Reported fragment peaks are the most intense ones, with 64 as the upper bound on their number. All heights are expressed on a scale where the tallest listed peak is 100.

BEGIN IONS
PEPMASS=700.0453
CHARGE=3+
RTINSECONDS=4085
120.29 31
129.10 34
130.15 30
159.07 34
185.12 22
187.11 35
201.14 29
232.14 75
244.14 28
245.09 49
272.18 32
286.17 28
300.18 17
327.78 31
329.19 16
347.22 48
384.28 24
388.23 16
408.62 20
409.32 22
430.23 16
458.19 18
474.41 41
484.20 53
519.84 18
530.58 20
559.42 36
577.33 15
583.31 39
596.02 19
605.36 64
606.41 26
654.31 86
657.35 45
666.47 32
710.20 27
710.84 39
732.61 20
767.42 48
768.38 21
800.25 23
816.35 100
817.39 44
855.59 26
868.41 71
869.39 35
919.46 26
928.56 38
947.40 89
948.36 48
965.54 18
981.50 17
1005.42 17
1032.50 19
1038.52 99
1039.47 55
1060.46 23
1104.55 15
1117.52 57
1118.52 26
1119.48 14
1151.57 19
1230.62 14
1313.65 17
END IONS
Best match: RSTIFPNMIGLTIAVHN(deam)GR (90%)
Modified residues: deamidation on N17
Elemental formula: C92H152N28O26S
Theoretical neutral mass: 2097.1153 Da
Matched intensity: 71%
Bond coverage: 14 of 18
Precursor neutral mass: 2097.114 Da
Interpreted peaks: 232.14 (y2), 347.22 (y3), 484.20 (y4), 583.31 (y5), 654.31 (y6), 767.42 (y7), 384.28 (y7(2+)), 868.41 (y8), 981.50 (y9), 1038.52 (y10), 519.84 (y10(2+)), 1151.57 (y11), 244.14 (b2), 458.19 (b4), 605.36 (b5), 816.35 (b7), 408.62 (b7(2+)), 947.40 (b8), 474.41 (b8(2+)), 1060.46 (b9), 530.58 (b9(2+)), 1117.52 (b10), 559.42 (b10(2+)), 1230.62 (b11), 666.47 (b12(2+)), 329.19 (y3-18), 1313.65 (b12-18), 657.35 (b12-18(2+)), 129.10 (a1), 430.23 (a4), 577.33 (a5), 327.78 (y6(2+) or y9(3+)), 606.41 (b5+i), 768.38 (y7+i), 817.39 (b7+i), 869.39 (y8+i), 948.36 (b8+i), 1039.47 (y10+i), 1118.52 (b10+i)

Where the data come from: Proteolytic enzyme: trypsin. Acquisition details: instrument Orbitrap Fusion, fragmentation HCD. Fragments were measured at unit resolution, so match them within 0.5 m/z.